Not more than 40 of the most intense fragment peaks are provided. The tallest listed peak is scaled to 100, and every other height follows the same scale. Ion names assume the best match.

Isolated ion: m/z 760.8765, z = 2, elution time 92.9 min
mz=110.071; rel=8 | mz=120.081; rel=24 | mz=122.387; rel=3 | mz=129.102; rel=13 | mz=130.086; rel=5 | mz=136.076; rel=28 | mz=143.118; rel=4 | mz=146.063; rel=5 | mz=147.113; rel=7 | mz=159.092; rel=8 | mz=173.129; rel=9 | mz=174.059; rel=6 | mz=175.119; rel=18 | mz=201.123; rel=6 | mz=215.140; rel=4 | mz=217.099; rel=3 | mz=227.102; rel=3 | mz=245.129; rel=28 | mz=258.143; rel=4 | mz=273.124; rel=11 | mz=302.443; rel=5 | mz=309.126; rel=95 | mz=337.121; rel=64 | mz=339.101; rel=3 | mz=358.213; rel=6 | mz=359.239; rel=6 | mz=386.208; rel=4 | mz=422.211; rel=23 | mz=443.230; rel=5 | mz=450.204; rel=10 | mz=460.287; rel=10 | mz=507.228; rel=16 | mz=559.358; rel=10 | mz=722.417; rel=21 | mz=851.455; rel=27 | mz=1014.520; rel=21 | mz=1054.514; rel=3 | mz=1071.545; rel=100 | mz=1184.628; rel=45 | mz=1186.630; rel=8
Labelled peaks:
m/z 175.119: y1
m/z 359.239: y3
m/z 460.287: y4
m/z 559.358: y5
m/z 722.417: y6
m/z 851.455: y7
m/z 1014.520: y8
m/z 1071.545: y9
m/z 1184.628: y10
m/z 174.059: b1
m/z 337.121: b2
m/z 450.204: b3
m/z 507.228: b4
m/z 1054.514: y9-NH3
m/z 273.124: b2-CH4SO
m/z 386.208: b3-CH4SO
m/z 443.230: b4-CH4SO
m/z 146.063: a1
m/z 309.126: a2
m/z 422.211: a3
m/z 173.129: int. VT-CO
m/z 201.123: int. VT
m/z 136.076: immonium Y
Hits:
1. [Delta:H(2)C(2)]-M[Oxidation]YLGYEYVTAIR: 0.90
Monoisotopic mass: 1519.7381 Da | Intensity explained: 80% | Bond coverage: 10 of 11 | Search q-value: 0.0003 | Protein match: Serotransferrin (TF, P02787) | Precursor neutral mass: 1519.738 Da | Stretches of unproven order: A10-I11

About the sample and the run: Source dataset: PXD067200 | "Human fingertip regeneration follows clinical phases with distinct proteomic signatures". Species: Homo sapiens. Experimental condition: material: wound fluid; clinical group: fingertip amputation wound; treatment: silicone finger cap. Digestion was done with trypsin. The measurements were made on Q Exactive HF.